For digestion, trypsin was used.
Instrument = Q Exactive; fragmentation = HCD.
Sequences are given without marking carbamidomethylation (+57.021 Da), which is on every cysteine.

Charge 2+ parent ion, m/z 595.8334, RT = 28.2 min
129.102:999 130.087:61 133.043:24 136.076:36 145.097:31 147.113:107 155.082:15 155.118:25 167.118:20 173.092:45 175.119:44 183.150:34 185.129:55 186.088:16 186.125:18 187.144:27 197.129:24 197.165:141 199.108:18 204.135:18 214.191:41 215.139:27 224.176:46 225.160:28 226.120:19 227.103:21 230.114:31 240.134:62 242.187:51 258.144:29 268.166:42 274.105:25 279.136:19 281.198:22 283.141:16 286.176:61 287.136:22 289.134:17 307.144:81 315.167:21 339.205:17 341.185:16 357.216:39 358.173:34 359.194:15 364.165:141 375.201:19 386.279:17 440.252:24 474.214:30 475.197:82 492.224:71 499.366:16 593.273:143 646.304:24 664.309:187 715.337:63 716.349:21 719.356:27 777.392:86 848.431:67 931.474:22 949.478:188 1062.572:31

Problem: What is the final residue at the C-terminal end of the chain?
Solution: It is lysine (K).

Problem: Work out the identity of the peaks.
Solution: y1-H2O 129.102 | y9 949.478 | y6 664.309 | y5 593.273 | y3 364.165 | y1 147.113 | y7 777.392 | y4-NH3 475.197 | y2 307.144 | y4 492.224 | y8 848.431 | ITA internal 286.176 | y1-NH3 130.087 | b2 242.187 | b2-H2O 224.176 | ITA-H2O internal 268.166 | a2 214.191 | TAIA internal 357.216 | ATQG internal 358.173 | y10 1062.572 | y4-H2O 474.214 | b2-NH3 225.160 | y6-H2O 646.304 | imm. C(cam) 133.043 | TQG internal 287.136 | y9-H2O 931.474 | y2-H2O 289.134

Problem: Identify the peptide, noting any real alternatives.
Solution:
  KITAIATQGCK, very high, 99%

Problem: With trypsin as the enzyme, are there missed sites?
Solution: Yes: after K1 (1 in all).

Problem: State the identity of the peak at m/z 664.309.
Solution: Peak at m/z 664.309, assigned y6: the last 6 residues (ATQGCK), charge 1+.

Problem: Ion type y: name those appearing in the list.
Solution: y1, y2, y3, y4, y5, y6, y7, y8, y9 and y10.

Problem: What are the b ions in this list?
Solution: b2.